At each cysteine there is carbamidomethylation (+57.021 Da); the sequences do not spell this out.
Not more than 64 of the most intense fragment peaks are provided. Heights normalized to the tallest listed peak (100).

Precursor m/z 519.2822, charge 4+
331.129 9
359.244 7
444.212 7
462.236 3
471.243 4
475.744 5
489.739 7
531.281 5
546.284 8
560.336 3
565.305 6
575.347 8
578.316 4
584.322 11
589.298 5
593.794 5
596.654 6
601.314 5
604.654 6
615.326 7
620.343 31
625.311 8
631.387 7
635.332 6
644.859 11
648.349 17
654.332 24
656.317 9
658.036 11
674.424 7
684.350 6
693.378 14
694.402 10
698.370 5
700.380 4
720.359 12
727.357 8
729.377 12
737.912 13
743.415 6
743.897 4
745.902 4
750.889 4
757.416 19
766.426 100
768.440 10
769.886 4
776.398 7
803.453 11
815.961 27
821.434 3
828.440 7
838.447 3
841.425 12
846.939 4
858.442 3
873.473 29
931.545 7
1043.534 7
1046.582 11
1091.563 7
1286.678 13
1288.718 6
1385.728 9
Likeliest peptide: LGGTDVGSVNKDKEVTEVVK
Est. probability: 99%
Also possible: -
Modified residues: none
Intensity explained: 43%
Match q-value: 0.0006
Neutral mass: 2073.100 Da
Order taken from the database: L1-G2, G3-T4, N10-K11, T16-K20
Peaks accounted for: 331.129 = int GGTD, 444.212 = b5, 575.347 = y5, 635.332 = y18+++, 644.859 = y11++, 674.424 = y6, 694.402 = y12++, 737.912 = y13++, 757.416 = y14-H2O++, 766.426 = y14++, 803.453 = y7, 815.961 = y15++, 873.473 = y16++, 931.545 = y8, 1046.582 = y9, 1288.718 = y11

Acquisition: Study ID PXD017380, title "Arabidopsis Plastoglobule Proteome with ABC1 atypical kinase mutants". Biological source: Arabidopsis thaliana. Digestion: trypsin. Instrument: Q Exactive.